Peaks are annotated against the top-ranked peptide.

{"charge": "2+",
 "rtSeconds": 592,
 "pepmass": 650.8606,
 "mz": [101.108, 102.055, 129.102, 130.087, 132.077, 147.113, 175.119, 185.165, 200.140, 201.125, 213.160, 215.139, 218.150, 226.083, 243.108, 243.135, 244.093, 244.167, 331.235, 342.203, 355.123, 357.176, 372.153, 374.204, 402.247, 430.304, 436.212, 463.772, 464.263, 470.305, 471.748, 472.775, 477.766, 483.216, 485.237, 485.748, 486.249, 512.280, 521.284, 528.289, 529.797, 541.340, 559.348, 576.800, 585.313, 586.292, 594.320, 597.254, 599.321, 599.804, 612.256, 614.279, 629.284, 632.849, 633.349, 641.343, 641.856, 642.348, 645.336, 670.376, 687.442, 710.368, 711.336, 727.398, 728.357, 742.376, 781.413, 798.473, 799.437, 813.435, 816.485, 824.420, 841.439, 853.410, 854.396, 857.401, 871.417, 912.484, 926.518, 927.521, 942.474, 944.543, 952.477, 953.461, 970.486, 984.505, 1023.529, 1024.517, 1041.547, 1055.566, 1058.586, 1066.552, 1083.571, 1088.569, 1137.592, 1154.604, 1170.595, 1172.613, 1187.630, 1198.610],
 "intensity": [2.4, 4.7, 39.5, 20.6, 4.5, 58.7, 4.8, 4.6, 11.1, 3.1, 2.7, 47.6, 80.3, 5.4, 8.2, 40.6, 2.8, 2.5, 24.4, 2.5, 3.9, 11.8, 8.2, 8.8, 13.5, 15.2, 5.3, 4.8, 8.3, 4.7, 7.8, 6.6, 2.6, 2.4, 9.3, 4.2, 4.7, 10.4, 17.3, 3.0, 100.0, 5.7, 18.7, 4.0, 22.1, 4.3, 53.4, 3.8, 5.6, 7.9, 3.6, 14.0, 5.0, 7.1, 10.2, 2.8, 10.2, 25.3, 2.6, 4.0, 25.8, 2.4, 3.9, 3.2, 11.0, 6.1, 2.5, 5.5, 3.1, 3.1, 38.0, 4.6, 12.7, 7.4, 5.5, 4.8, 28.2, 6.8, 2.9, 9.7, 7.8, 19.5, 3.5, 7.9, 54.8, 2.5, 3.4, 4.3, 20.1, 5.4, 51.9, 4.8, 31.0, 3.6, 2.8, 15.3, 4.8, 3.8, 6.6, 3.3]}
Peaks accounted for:
147.11	y1
218.15	y2
331.24	y3
430.30	y4
559.35	y5
687.44	y6
816.49	y7
944.54	y8
472.78	y8(2+)
1058.59	y9
529.80	y9(2+)
1187.63	y10
594.32	y10(2+)
243.14	b2
357.18	b3
485.24	b4
614.28	b5
742.38	b6
871.42	b7
436.21	b7(2+)
970.49	b8
485.75	b8(2+)
1083.57	b9
1154.60	b10
129.10	y1-18
130.09	y1-17
200.14	y2-18
201.13	y2-17
541.34	y5-18
798.47	y7-18
927.52	y8-17
463.77	y8-18(2+)
464.26	y8-17(2+)
521.28	y9-17(2+)
1170.60	y10-17
585.31	y10-18(2+)
597.25	b5-17
853.41	b7-18
854.40	b7-17
952.48	b8-18
953.46	b8-17
1066.55	b9-17
1137.59	b10-17
215.14	a2
641.86	precursor-18(2+)
642.35	precursor-17(2+)
185.17	VI-28 internal
213.16	VI internal
226.08	EN-18 internal
243.11	NQ internal
244.09	EN internal
342.20	EVI internal
372.15	ENQ internal
101.11	K immonium
102.06	E immonium
486.25	b8(2+) M+1
Peptide call: LENQEKEVIAK
How sure: secure
Theoretical neutral mass: 1299.7034 Da; Bonds covered: 10 of 10; Protein: 2-isopropylmalate synthase (leuA, Q6LYC8); Residues: 481-491; Residues whose order the peaks leave open: none

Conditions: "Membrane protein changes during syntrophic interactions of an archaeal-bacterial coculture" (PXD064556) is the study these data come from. The study covers Nitratidesulfovibrio vulgaris str. Hildenborough and Methanococcus maripaludis S2. Sample details: treatment: monoculture; material: whole cells; medium: CCMA medium, anaerobic, 37 °C; time: stationary phase. Peptides were generated by digestion with trypsin. Run on Orbitrap Exploris 480, fragmented with HCD.